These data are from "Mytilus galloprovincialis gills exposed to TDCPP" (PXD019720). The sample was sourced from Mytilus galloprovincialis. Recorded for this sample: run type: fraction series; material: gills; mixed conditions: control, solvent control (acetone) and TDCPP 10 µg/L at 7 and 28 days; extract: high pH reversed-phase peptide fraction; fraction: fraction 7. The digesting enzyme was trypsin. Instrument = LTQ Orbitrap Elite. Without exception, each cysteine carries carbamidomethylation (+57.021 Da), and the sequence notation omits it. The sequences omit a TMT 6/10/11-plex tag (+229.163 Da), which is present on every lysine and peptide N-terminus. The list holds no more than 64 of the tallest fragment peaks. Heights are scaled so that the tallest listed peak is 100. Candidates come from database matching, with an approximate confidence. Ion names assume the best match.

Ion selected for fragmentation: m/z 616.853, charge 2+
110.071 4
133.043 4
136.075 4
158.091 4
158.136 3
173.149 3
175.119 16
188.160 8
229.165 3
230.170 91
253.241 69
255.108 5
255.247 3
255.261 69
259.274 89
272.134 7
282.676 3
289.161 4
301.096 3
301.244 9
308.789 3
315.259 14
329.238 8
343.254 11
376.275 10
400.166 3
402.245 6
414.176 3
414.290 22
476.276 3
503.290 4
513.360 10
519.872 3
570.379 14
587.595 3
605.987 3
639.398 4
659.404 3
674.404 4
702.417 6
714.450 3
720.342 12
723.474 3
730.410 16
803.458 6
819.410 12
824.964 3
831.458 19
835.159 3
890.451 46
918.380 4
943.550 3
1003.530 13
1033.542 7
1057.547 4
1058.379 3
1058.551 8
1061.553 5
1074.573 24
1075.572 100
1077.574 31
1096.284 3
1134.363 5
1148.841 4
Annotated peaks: Imm-C(cam) at 133.043 | y1-NH3 at 158.091 | y1 at 175.119 | cleaved tag at 230.170 | y2-NH3 at 272.134 | y2 at 289.161 | a1 at 315.259 | b1 at 343.254 | y3 at 402.245 | b2 at 414.290 | y4 at 503.290 | b3 at 513.360 | b4 at 570.379 | a5 at 702.417 | y6 at 720.342 | b5 at 730.410 | a6 at 803.458 | y7 at 819.410 | b6 at 831.458 | y8 at 890.451
Call: IAVGCTLNR
How sure: almost certain
PTMs: only the fixed ones
Molecular formula: C49[13C]4H94N15[15N]O15S
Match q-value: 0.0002
From protein: EDR1/CTR1/ARMC3-like peptidase-like domain-containing protein (MGAL_10B053277, A0A8B6FWK6)
Protein positions: 825-833
Species: Mytilus galloprovincialis